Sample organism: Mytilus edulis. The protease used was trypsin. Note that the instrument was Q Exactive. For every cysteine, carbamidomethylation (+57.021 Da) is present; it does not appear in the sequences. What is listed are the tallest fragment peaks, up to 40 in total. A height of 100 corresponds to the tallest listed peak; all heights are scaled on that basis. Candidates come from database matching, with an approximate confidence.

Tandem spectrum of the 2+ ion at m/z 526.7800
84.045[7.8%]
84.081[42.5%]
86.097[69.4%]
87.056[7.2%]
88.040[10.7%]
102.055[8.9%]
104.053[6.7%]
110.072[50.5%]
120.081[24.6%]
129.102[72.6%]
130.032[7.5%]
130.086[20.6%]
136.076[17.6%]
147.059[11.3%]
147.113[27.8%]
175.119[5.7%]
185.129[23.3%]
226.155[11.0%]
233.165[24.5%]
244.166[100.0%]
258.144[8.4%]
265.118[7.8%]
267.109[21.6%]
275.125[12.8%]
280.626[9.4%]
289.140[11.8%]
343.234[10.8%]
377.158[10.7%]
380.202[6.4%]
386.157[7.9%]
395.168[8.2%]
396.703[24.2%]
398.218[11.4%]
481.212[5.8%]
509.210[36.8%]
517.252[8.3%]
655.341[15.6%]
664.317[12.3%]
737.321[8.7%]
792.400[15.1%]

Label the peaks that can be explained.
y1 (147.113) | y5 (655.341) | y6 (792.400) | y6^2+ (396.703) | b3 (398.218) | b5 (664.317) | y1-H2O (129.102) | y1-NH3 (130.086) | y2-H2O (258.144) | a2 (233.165) | internal IHHE (517.252) | immonium E-H2O (84.045) | immonium K-NH3 (84.081) | immonium L/I (86.097) | immonium E (102.055) | immonium H (110.072) | immonium F (120.081)

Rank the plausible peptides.
FIHHEIEK, secure, 99%

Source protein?
Heavy metal-binding protein HIP (P83425), residues 40 to 47 (other genes whose proteins hold it: 3).

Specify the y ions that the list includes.
y1, y5 and y6.